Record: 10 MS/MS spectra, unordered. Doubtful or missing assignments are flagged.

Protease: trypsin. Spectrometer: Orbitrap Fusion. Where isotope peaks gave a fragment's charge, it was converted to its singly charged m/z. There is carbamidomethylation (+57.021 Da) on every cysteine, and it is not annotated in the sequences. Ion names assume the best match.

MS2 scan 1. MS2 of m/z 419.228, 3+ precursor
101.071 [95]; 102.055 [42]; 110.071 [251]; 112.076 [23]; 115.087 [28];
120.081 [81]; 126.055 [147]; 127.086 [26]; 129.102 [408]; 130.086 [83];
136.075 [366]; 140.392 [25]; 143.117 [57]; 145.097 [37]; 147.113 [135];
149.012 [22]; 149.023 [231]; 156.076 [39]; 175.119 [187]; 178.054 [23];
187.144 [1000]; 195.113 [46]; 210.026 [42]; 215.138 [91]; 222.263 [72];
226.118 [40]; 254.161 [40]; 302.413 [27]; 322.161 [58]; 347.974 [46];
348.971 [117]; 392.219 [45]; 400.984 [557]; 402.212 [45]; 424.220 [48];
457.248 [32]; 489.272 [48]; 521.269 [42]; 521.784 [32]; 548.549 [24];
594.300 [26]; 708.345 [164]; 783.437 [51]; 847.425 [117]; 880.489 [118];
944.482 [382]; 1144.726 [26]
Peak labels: nothing assigned
First choice: no reliable match

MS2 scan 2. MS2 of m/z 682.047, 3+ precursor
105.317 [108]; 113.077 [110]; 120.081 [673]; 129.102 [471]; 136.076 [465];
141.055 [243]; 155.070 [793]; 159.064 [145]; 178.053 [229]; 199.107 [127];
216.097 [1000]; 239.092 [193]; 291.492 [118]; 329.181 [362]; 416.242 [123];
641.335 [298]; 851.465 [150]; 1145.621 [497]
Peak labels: {"y10": 1145.621, "b2": 216.097, "b3": 329.181, "F immonium": 120.081}
First choice: TNLIGMGVLPLEFKPGTTR
How sure: 60%
Also possible: none in contention

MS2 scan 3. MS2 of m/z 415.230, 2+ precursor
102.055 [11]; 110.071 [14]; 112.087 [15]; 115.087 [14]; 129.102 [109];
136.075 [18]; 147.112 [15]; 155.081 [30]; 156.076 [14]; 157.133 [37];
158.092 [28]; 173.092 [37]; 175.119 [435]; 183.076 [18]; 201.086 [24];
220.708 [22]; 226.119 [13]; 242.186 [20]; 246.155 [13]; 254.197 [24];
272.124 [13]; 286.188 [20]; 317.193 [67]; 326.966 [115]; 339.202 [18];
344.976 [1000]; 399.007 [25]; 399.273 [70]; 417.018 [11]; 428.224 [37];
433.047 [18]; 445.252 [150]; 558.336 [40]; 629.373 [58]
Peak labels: {"y1": 175.119, "y2": 246.155, "y3": 317.193, "y4": 445.252, "y5": 558.336, "y6": 629.373, "b2": 201.086, "b3": 272.124, "y1-NH3": 158.092, "y4-NH3": 428.224, "b2-H2O": 183.076, "a1": 102.055, "a2": 173.092, "R-NH3 immonium": 112.087}
First choice: EAAIQAAR
How sure: 98%
Also possible: none in contention
Cleavages seen: 6 of 7 | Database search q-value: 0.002 | Stretches of unproven order: E1-A2

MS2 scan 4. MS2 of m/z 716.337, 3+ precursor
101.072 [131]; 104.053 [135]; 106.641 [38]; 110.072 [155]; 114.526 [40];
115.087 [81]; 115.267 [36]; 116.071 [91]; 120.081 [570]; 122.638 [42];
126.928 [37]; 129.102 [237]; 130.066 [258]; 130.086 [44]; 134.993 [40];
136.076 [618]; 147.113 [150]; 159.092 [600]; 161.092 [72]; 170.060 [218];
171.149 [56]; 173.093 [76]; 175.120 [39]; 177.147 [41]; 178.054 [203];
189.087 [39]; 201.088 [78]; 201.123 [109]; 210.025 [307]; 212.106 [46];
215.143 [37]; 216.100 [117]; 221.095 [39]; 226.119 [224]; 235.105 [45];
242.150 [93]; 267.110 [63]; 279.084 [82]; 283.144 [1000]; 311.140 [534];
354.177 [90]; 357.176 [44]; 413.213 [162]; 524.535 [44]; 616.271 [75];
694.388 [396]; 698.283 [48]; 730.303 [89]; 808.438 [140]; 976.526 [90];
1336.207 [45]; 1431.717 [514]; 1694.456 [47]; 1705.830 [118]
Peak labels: {"y1": 147.113, "y3": 413.213, "y6": 694.388, "y7": 808.438, "y9": 976.526, "y15": 1705.830, "b2": 311.140, "y1-H2O": 129.102, "y1-NH3": 130.086, "y2-NH3(2+)": 130.066, "a2": 283.144, "PQ internal": 226.119, "HE internal": 267.110, "PQQ internal": 354.177, "PQQFD internal": 616.271, "Q immonium": 101.072, "M immonium": 104.053, "H immonium": 110.072, "F immonium": 120.081, "Y immonium": 136.076}
First choice: YFMPQQFDNPANPAIHEK
How sure: 90%
Also possible: none in contention
Cleavages seen: 7 of 17 | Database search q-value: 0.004 | Stretches of unproven order: Y1-F2, P4-N9, P10-A11, P13-I15, H16-E17

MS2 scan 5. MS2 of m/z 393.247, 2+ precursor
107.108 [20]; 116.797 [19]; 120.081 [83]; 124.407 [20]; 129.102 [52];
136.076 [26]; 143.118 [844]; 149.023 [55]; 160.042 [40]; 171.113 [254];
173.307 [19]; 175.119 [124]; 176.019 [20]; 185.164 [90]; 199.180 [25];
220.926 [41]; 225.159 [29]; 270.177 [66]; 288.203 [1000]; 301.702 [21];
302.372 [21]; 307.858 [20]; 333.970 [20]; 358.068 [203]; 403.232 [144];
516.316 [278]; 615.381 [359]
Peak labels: {"y1": 175.119, "y2": 288.203, "y3": 403.232, "y4": 516.316, "y5": 615.381, "b2": 171.113, "b3": 270.177, "a2": 143.118}
First choice: GLVLDLR
How sure: 40%
Also possible: GIVLDLR (confidence 40%)
Mass alone cannot separate the I and L versions.

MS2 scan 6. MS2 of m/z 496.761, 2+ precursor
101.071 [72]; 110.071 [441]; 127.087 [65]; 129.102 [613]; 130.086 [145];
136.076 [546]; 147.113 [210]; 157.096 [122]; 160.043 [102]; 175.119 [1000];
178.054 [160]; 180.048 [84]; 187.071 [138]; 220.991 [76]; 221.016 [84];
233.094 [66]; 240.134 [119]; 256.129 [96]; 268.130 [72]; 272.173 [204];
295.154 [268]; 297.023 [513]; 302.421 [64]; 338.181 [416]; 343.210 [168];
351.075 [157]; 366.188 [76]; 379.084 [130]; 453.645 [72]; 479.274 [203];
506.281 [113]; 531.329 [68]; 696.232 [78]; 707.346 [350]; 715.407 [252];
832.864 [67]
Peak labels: nothing assigned
First choice: no reliable match

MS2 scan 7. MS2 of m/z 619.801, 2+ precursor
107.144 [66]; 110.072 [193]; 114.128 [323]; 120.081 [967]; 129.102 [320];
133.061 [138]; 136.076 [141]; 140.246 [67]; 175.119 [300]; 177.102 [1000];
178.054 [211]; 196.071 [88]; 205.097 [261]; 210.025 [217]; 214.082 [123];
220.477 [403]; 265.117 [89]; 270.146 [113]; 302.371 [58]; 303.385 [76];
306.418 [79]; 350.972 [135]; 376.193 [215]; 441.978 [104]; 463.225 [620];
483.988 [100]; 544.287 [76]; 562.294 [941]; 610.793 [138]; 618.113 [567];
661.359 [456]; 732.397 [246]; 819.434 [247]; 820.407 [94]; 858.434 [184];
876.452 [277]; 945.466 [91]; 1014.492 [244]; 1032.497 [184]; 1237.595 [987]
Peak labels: nothing assigned
First choice: no peptide assigned

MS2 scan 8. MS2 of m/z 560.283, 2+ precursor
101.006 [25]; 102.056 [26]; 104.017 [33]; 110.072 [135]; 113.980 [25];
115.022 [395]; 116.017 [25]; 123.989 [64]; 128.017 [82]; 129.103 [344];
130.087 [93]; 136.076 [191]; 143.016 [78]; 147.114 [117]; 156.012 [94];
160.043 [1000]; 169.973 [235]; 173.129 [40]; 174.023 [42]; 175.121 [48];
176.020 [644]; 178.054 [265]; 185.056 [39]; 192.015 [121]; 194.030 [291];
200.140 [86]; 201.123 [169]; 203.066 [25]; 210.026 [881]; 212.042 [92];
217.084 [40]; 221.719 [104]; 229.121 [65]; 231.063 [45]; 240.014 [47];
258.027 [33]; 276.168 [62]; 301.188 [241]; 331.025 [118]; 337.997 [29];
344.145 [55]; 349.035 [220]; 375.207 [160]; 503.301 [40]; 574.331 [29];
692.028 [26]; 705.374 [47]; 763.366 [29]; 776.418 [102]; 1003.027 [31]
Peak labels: {"y1": 147.114, "y3": 375.207, "y4": 503.301, "y5": 574.331, "y6": 705.374, "y7": 776.418, "b2": 231.063, "b3": 344.145, "y1-H2O": 129.103, "y1-NH3": 130.087, "a2": 203.066}
First choice: DDIAMAKPMK
How sure: 90%
Also possible: none in contention
Cleavages seen: 7 of 9 | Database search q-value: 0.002 | Stretches of unproven order: P8-M9

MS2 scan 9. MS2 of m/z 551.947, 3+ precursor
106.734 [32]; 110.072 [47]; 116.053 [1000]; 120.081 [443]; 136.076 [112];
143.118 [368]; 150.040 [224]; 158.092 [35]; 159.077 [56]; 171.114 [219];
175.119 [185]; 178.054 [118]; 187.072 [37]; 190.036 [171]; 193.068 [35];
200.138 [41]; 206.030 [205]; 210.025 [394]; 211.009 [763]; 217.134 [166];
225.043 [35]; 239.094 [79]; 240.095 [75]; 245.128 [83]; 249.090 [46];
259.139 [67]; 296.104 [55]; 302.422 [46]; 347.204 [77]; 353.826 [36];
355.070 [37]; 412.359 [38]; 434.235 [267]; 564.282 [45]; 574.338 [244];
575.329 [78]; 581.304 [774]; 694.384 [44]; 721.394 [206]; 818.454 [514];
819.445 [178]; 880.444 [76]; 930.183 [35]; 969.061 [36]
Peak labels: {"y1": 175.119, "y3": 347.204, "y4": 434.235, "y5": 581.304, "y6": 694.384, "b2": 171.114, "y1-NH3": 158.092, "y2-NH3": 259.139, "y5-NH3": 564.282, "a2": 143.118, "F immonium": 120.081}
First choice: GLTM[Oxidation]QQVDAIFSATR
How sure: 99%
Also possible: none in contention
Cleavages seen: 6 of 14 | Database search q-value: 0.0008 | Stretches of unproven order: G1-L2, T3-A9, A13-T14

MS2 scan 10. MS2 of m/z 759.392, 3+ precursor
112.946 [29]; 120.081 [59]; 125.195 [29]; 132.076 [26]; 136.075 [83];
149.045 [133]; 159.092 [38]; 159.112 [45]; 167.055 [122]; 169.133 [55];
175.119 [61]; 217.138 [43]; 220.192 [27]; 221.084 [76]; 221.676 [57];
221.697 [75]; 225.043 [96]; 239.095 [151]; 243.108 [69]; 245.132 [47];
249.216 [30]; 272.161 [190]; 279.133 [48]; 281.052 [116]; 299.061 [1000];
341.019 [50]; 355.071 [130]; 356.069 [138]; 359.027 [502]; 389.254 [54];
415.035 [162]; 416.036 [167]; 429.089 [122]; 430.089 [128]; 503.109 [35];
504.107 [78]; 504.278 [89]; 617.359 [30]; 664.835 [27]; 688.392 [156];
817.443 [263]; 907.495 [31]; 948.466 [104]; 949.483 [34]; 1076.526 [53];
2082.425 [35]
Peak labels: {"y1": 175.119, "y3": 389.254, "y4": 504.278, "y5": 617.359, "y6": 688.392, "y7": 817.443, "y8": 948.466, "y9": 1076.526, "b3": 272.161}
First choice: TGLIAGSGGASTLNQMEAIDTLR
How sure: 90%
Also possible: none in contention
Cleavages seen: 9 of 22 | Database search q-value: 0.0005 | Stretches of unproven order: T1-L3, I4-N14, T21-L22